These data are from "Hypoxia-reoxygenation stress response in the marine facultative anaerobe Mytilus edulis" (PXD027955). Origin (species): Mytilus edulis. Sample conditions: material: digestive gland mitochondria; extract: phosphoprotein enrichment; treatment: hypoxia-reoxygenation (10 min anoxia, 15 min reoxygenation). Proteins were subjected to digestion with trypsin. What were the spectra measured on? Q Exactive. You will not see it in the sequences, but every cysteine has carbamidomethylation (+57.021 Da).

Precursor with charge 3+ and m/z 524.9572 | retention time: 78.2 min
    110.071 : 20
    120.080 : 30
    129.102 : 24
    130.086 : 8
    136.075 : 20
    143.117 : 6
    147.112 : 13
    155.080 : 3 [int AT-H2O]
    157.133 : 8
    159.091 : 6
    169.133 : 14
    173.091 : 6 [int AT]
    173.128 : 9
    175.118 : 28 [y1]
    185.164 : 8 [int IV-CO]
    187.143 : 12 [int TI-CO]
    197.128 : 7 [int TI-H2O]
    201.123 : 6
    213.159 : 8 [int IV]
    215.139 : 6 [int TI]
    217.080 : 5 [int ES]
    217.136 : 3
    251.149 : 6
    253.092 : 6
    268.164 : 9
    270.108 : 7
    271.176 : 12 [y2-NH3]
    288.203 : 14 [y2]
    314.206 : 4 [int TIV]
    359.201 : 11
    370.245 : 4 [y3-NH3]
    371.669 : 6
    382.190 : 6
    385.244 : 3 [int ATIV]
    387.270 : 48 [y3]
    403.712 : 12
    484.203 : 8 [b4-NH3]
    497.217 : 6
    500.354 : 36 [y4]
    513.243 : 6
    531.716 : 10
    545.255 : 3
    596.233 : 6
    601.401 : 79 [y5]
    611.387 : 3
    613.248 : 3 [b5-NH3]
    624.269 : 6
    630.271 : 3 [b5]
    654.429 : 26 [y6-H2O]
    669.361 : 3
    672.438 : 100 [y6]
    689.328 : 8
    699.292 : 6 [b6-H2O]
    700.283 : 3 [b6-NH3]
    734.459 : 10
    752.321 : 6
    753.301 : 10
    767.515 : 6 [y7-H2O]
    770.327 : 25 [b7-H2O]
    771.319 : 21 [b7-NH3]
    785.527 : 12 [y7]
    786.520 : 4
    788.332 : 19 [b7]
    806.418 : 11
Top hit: QDKEESAIATIVIR (near certain)
PTMs: none | Chemical formula: C67H117N19O24 | Theoretical neutral mass: 1571.8519 Da | Bonds covered: 8 of 13 | Residues the ladder does not order: Q1-E5, S6-A7